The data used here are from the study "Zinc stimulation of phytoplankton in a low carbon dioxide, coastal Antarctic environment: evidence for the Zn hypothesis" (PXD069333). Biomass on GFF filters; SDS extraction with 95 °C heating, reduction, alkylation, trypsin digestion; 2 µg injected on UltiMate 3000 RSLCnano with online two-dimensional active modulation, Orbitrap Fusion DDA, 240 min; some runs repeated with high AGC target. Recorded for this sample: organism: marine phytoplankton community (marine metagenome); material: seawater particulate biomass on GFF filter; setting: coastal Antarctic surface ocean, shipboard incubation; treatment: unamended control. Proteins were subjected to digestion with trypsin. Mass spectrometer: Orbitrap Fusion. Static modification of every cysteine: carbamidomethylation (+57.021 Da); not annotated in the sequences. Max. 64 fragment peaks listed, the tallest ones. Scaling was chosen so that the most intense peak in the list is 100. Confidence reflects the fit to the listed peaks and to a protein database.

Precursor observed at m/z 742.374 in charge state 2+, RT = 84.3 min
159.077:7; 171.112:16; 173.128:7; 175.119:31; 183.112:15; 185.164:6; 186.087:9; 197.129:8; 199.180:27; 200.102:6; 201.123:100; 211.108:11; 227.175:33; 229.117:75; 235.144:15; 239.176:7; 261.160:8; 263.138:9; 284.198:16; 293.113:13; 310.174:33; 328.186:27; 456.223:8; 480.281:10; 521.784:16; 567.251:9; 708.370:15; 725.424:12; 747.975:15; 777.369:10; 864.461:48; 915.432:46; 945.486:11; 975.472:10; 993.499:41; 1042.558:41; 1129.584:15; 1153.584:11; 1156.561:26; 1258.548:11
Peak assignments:
m/z 310.174: y2 +YK
m/z 480.281: y4 +AV
m/z 708.370: y6 +NN
m/z 864.461: y8 +GV
m/z 993.499: y9 +E
m/z 1156.561: y10 +Y
m/z 229.117: b2 +EV
m/z 328.186: b3 +V
m/z 211.108: b2-18
m/z 201.123: a2
m/z 171.112: int. AV
m/z 186.087: int. NA
m/z 235.144: int. VY-28
m/z 263.138: int. VY
m/z 293.113: int. YE
Likeliest peptide: EVVYEGVNNAVYK (confident)
Molecular formula: C67H102N16O22; Intensity explained: 54%; Bonds covered: 7 of 12; Stretches of unproven order: E1-V2, G6-V7, A10-V11, Y12-K13